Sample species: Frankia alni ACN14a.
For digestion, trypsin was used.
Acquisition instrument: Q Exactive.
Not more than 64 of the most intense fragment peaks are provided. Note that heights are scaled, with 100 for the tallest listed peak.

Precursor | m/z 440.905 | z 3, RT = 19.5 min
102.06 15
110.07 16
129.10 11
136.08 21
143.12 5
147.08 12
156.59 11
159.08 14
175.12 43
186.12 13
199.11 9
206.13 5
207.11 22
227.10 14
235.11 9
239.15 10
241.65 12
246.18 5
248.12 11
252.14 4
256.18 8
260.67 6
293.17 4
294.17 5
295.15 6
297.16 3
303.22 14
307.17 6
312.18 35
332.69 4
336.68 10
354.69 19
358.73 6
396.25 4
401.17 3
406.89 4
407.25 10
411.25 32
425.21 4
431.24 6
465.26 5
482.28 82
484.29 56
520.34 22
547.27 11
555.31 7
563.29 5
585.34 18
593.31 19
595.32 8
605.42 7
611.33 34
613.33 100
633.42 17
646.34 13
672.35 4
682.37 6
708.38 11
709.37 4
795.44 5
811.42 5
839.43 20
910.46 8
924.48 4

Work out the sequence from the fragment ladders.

The neutral mass is 1319.693 Da for the 3+ precursor at m/z 440.905.

y series, read from the C-terminus, starting from water plus a proton (19.018):
y1 175.12: +156.10 = R
y2 312.18: +137.06 = H
y3 411.25: +99.07 = V
y4 482.28: +71.03 = A
y5 611.33: +129.05 = E
y6 708.38: +97.05 = P
From: last y ion; to: whole peptide (MH+); difference: 612.32 = a gap (residues unknown)

b series from the N-terminal end, starting value H+ (1.007):
b2 256.18: +255.17 = a gap consistent with R + V
b4 484.29: +228.11 = a gap consistent with D + L/I, or E + V, or M + P
b5 613.33: +129.04 = E
b7 839.43: +226.10 = a gap consistent with E + P
b8 910.46: +71.03 = A
Remainder from the last b ion to MH+ minus water: 392.23 = a gap (residues unknown)

From these steps alone: [255.17 Da][228.11 Da]EPEAVHR.

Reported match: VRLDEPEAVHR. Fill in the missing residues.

255.17 = VR (calculated 255.170)
228.11 = LD (calculated 228.111)
Calculated mass 1319.695 Da; observed 1319.693 Da.

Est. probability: 0.99
Peak assignments: immonium E 102.06, immonium H 110.07, y2²⁺ 156.59, y1 175.12, int(EP-CO) 199.11, y3²⁺ 206.13, int(EP) 227.10, b2-NH3 239.15, y4²⁺ 241.65, b2 256.18, y2-H2O 294.17, y2-NH3 295.15, y5-H2O²⁺ 297.16, b5²⁺ 307.17, y2 312.18, y6²⁺ 354.69, y3 411.25, y4-NH3 465.26, y4 482.28, b4 484.29, a5 585.34, y5-H2O 593.31, b5-H2O 595.32, y5 611.33, b5 613.33, y6 708.38, b7 839.43, b8 910.46